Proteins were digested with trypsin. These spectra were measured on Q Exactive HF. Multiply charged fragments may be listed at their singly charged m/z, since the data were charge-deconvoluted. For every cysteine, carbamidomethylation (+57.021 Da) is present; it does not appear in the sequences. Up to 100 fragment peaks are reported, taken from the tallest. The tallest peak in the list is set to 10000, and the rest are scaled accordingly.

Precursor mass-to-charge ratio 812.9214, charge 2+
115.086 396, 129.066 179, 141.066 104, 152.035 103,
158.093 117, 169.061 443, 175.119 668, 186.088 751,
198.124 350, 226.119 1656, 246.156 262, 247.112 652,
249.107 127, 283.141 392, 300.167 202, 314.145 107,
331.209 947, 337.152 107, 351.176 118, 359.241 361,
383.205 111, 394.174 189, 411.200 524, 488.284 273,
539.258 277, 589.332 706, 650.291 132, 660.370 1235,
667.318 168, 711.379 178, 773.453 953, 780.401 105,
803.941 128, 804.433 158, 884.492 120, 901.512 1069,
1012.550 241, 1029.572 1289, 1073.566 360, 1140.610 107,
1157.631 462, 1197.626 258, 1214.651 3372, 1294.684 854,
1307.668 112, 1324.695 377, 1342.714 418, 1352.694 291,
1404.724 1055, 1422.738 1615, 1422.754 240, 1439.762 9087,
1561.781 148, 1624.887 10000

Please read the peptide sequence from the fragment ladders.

The precursor ion at m/z 812.9214 carries charge 2+, so its neutral mass is 1623.828 Da.

The y-ion series, read from the C-terminus, with a start of 19.018 (water plus a proton):
y1 175.119: +156.101 = R
y2 246.156: +71.037 = A
y3 359.241: +113.085 = L/I
y4 488.284: +129.043 = E
y5 589.332: +101.048 = T
y6 660.370: +71.038 = A
y7 773.453: +113.083 = L/I
y8 901.512: +128.059 = Q
y9 1029.572: +128.060 = Q
y10 1157.631: +128.059 = Q
y11 1214.651: +57.020 = G
y12 1342.714: +128.063 = Q
y13 1439.762: +97.048 = P
From the final y ion to the whole peptide (MH+): 185.07 = possibly A + N, or G + Q (order not shown)

b series from the N-terminal end, starting value H+ (1.007):
b2 186.088: +185.081 = possibly A + N, or G + Q (order not shown)
b3 283.141: +97.053 = P
b4 411.200: +128.059 = Q

Putting the steps together: [185.081]PQGQQQLATELAR. This is not a full sequence. I and L are not distinguished.

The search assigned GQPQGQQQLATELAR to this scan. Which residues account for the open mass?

185.081 Da is GQ, whose residues add up to 185.080.
Total: 1623.833 Da calculated, 1623.828 Da from the precursor.

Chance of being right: 99%
Ions assigned: a2 158.093; b2-NH3 169.061; y1 175.119; b2 186.088; internal QP-CO 198.124; internal QP 226.119; y2 246.156; b3 283.141; internal QGQ 314.145; y3 359.241; a4 383.205; b4-NH3 394.174; b4 411.200; y4 488.284; internal PQGQQ 539.258; y5 589.332; y6 660.370; internal PQGQQQ 667.318; y13-H2O++ 711.379; y7 773.453; y8-NH3 884.492; y8 901.512; y9-NH3 1012.550; y9 1029.572; y10-NH3 1140.610; y10 1157.631; y11-NH3 1197.626; y11 1214.651; y12-H2O 1324.695; y12 1342.714; y13-NH3 1422.738; y13 1439.762